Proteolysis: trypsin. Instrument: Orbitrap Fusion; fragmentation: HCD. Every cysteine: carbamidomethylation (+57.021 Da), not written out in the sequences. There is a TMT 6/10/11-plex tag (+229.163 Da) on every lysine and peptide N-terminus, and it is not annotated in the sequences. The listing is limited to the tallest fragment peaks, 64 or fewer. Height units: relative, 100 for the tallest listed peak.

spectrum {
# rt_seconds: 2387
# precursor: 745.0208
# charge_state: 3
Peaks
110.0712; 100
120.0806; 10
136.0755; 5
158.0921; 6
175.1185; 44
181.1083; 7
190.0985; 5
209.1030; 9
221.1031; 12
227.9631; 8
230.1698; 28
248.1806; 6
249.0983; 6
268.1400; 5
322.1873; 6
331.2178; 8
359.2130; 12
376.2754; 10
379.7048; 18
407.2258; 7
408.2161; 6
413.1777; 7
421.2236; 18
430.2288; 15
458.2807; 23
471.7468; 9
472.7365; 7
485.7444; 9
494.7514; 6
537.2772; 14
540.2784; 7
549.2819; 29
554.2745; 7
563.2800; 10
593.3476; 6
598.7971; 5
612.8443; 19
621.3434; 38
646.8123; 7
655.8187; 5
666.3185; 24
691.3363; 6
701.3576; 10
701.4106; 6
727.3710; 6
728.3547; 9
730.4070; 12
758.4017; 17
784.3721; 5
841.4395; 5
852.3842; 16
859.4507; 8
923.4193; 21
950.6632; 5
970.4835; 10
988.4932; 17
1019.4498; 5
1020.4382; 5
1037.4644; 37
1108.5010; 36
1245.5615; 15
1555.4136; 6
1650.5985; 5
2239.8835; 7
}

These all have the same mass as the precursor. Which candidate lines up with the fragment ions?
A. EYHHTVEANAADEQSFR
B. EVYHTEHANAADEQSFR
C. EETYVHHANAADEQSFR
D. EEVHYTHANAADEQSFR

EVYHTEHANAADEQSFR, choice B.

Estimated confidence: high, 99%
Ions assigned:
  175.1185 y1+
  322.1873 y2+
  537.2772 y4+
  666.3185 y5+
  852.3842 y7+
  923.4193 y8+
  1037.4644 y9+
  1108.5010 y10+
  1245.5615 y11+
  359.2130 b1+
  458.2807 b2+
  621.3434 b3+
  758.4017 b4+
  379.7048 b4++
  859.4507 b5+
  430.2288 b5++
  988.4932 b6+
  494.7514 b6++
  563.2800 b7++
  598.7971 b8++
  655.8187 b9++
  691.3363 b10++
  784.3721 b12++
  158.0921 y1-NH3+
  1019.4498 y9-H2O+
  1020.4382 y9-NH3+
  841.4395 b5-H2O+
  421.2236 b5-H2O++
  970.4835 b6-H2O+
  485.7444 b6-H2O++
  554.2745 b7-H2O++
  646.8123 b9-H2O++
  331.2178 a1+
  593.3476 a3+
  730.4070 a4+
  181.1083 int(HA-CO)
  209.1030 int(HA)
  110.0712 imm. H
  120.0806 imm. F
  136.0755 imm. Y
  230.1698 cleaved tag